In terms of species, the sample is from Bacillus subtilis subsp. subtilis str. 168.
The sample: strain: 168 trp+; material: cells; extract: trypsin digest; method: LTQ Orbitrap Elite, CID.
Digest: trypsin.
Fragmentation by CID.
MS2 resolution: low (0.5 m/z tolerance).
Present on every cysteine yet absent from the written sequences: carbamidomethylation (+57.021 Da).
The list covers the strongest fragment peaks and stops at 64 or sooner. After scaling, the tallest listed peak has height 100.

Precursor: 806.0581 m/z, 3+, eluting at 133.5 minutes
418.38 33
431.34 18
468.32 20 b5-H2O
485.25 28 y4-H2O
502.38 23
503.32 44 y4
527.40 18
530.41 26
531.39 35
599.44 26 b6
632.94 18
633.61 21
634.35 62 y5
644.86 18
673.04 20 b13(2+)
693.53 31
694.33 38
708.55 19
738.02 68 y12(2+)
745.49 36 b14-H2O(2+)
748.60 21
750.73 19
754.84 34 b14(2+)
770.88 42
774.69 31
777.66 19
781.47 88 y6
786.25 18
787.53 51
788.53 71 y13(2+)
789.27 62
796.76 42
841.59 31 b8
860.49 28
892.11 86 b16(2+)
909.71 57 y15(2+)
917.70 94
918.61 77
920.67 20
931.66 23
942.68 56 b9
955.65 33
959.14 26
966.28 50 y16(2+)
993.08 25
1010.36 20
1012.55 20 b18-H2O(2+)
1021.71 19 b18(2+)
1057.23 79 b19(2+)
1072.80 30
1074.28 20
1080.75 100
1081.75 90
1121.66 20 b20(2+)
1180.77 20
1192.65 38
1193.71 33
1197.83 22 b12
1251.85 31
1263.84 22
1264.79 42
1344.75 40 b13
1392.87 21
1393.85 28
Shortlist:
- EGVTVLNQTPSAFYQFMQAER, probability 0.99
Molecular formula: C107H162N28O34S | Calculated mass: 2415.1529 Da | Bonds covered: 13 of 20 | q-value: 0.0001 | Organism: Bacillus subtilis | Observed mass: 2415.152 Da | Residues the ladder does not order: E1-V5, N7-Q8, P10-A12